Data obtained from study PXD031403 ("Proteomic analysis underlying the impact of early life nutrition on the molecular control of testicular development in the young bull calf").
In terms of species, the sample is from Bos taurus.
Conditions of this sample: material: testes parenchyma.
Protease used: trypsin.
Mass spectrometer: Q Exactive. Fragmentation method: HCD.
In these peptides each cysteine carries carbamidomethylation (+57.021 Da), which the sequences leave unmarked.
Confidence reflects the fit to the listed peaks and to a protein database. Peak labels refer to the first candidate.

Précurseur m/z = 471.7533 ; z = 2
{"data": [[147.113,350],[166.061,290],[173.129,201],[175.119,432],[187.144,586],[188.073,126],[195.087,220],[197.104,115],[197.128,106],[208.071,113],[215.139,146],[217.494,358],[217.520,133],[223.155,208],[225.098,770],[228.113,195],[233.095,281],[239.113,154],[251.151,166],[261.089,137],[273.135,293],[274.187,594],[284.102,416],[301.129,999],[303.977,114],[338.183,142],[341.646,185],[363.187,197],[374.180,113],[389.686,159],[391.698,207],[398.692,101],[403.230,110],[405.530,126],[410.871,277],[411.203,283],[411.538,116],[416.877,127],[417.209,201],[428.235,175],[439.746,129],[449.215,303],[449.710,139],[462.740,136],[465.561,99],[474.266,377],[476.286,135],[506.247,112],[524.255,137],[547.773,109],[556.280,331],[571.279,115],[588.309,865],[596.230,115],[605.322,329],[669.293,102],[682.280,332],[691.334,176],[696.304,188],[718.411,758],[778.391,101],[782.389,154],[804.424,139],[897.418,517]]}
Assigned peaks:
y1 +R: 175.119
y4 +TLS: 476.286
y5 +E: 605.322
y6 +L: 718.411
y7++ +H: 428.235
b2 +SH: 225.098
b3 +L: 338.183
b4-H2O: 449.215
a2: 197.104
Proposed peptides:
#1 SHLETLSR (confident, 99%)
Mass error: -1.1 ppm
Explained intensity: 20%
Species: Bos taurus
Measured neutral mass: 941.492 Da
Order not shown by the fragments: T5-S7